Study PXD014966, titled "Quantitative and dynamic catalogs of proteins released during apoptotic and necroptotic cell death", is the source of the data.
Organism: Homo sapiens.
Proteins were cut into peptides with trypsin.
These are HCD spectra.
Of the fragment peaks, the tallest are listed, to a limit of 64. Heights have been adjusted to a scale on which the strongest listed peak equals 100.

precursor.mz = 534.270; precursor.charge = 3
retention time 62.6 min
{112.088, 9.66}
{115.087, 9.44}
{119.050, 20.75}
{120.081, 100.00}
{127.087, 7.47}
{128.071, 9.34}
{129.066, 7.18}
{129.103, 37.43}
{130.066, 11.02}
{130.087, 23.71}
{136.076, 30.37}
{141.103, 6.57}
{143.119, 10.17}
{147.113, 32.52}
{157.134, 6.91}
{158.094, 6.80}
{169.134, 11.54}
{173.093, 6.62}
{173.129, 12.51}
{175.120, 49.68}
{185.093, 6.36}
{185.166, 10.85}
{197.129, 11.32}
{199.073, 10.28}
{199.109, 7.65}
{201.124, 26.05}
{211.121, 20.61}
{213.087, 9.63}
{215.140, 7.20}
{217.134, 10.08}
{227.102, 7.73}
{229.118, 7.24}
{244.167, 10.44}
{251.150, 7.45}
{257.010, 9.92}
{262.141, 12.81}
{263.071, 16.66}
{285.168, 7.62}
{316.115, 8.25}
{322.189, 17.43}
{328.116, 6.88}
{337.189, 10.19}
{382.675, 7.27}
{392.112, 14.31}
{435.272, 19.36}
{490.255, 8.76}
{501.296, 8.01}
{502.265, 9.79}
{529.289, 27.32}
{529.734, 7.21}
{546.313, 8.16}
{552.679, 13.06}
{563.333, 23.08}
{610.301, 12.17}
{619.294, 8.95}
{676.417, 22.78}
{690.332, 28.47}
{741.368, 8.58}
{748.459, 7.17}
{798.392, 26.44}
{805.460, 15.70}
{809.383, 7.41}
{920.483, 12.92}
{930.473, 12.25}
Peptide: (cam)-ARPFPDGLAEDIDK 80%
Measured neutral mass: 1599.788 Da
Interpreted peaks: {"immonium R-NH3": 112.088, "immonium F": 120.081, "b1": 129.066, "y1-H2O": 129.103, "y1-NH3": 130.087, "y1": 147.113, "y2": 262.141, "b2": 285.168, "int(AED)": 316.115, "y4": 490.255, "a4": 501.296, "b4": 529.289, "y11 2+": 610.301, "y5": 619.294, "y6": 690.332, "b6": 741.368, "b7": 798.392}